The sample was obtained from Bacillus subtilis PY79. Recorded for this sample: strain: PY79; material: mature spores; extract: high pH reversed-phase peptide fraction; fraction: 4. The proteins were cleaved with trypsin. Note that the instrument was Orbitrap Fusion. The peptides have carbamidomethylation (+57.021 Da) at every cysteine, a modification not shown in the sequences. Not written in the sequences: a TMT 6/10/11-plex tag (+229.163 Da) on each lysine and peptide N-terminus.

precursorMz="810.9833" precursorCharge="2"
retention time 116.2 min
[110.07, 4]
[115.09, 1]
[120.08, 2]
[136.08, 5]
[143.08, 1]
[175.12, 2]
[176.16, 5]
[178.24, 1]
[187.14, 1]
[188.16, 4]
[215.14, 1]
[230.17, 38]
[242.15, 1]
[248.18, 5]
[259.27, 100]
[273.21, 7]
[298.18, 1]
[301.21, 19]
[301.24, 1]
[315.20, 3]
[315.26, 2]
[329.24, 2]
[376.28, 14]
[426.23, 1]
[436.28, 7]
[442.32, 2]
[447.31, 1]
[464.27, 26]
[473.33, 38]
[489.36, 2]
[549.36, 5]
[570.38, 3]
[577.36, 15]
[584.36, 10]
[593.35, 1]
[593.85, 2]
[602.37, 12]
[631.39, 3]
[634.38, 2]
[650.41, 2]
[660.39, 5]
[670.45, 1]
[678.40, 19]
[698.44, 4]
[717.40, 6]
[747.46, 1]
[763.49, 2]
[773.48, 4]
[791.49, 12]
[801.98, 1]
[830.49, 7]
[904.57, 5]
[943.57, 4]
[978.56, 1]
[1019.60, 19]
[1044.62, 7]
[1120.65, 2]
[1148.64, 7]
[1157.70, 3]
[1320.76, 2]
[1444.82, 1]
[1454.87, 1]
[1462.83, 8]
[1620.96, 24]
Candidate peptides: {"AYITLLDEPK": "99%"}
Chemical formula: C70[13C]8H127N13[15N]2O21
Error: -1.2 ppm
Intensity explained: 66%
Bonds covered: 9 of 9
Protein: Tryptophan--tRNA ligase (trpS, P21656)
Location: 203-212
Observed mass: 1619.952 Da
Order not shown by the fragments: none
Peak labels:
y2	473.33
tag ion	230.17
b2	464.27
precursor	1620.96
b1	301.21
b4	678.40
b7	1019.60
b3	577.36
y1	376.28
b5	791.49
y3	602.37
y3-H2O	584.36
a2	436.28
a1	273.21
y7	1044.62
b8	1148.64
y5	830.49
y4	717.40
imm. Y	136.08
b6	904.57
a3	549.36
b4-H2O	660.39
y6	943.57
b5-H2O	773.48
y8	1157.70
y9	1320.76
a5	763.49
a4	650.41
a8	1120.65
precursor-H2O 2+	801.98
int(IT)	215.14
int(IT-CO)	187.14